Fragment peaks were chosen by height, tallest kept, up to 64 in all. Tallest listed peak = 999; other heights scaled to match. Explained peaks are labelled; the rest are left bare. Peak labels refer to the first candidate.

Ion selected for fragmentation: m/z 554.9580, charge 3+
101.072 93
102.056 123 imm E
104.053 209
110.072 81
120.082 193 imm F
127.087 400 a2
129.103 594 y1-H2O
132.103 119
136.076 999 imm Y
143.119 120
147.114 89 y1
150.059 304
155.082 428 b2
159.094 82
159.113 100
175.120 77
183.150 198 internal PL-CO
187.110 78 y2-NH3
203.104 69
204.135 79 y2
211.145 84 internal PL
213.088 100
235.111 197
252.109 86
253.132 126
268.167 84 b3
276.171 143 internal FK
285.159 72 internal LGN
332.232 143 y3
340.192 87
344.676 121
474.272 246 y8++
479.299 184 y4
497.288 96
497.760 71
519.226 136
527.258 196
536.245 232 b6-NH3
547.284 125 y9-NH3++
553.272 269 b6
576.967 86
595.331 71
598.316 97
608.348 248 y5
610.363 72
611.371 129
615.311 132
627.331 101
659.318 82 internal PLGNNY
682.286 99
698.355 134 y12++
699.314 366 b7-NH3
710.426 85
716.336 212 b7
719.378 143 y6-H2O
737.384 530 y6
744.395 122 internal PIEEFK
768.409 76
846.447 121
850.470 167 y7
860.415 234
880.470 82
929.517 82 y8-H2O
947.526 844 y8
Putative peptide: GPLGNNYPIEEFKGK 0.99
Modified residues: none; Chemical formula: C76H115N19O23; Intensity explained: 67%; Bonds covered: 11 of 14; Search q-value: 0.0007; From protein: NAD(P)H-flavin reductase (SAMN02745219_00969, A0A1M6DM10); Location: 99-113; Order not fixed by the main ion series: G1-P2, G4-N6

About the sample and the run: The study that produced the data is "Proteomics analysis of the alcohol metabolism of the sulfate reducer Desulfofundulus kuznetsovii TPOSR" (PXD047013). Organism of origin: Desulfofundulus sp. TPOSR. Recorded for this sample: strain: TPOSR (DSM 110707); genome: GCF_011393055.1; material: cells; treatment: methanol (20 mM) as electron donor; time: mid-exponential phase. The protease here was trypsin. Which instrument and fragmentation? Orbitrap Exploris 480 and HCD.